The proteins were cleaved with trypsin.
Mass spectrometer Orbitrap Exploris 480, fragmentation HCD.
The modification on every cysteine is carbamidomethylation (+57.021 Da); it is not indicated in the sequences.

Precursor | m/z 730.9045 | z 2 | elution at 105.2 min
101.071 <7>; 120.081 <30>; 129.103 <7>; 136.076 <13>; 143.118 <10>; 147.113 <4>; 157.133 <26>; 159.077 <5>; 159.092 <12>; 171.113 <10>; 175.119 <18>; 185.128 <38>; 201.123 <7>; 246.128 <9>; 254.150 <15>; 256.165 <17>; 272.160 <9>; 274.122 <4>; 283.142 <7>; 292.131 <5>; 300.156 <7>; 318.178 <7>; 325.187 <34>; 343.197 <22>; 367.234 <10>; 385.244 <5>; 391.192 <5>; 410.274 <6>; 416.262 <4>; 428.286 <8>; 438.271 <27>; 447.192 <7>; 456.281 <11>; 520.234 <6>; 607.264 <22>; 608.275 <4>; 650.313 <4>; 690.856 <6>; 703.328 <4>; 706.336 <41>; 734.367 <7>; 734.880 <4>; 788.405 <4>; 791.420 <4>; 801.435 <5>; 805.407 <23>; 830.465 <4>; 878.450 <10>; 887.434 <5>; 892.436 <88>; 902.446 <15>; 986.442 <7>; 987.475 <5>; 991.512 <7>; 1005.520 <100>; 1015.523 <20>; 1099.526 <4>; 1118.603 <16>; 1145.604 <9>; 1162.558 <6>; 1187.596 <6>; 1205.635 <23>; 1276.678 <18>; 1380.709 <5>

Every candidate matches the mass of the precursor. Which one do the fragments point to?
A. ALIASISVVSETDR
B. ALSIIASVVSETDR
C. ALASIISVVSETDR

Final answer: C, ALASIISVVSETDR. Matching the b and y ions to the spectrum gives 11 for A, 11 for B and 15 for C.

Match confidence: 0.99
Peak labels: a2 (157.13); int. AS (159.08); y1 (175.12); b2 (185.13); int. SI (201.12); int. LAS-H2O (254.15); b3 (256.17); int. LAS (272.16); b4-H2O (325.19); b4 (343.20); int. LASI (385.24); y3 (391.19); a5 (428.29); b5-H2O (438.27); b5 (456.28); y4 (520.23); y5 (607.26); y6 (706.34); y7 (805.41); y8 (892.44); y9 (1005.52); y10 (1118.60); y11 (1205.64); y12 (1276.68)
Probable second peptide in the scan: AVFYQISPALLSHCADAGLR, 3+, precursor 730.38. Ions: b2 (171.11); b3 (318.18); y4 (416.26); y9 (986.44); y10 (1099.53); y13 (1380.71)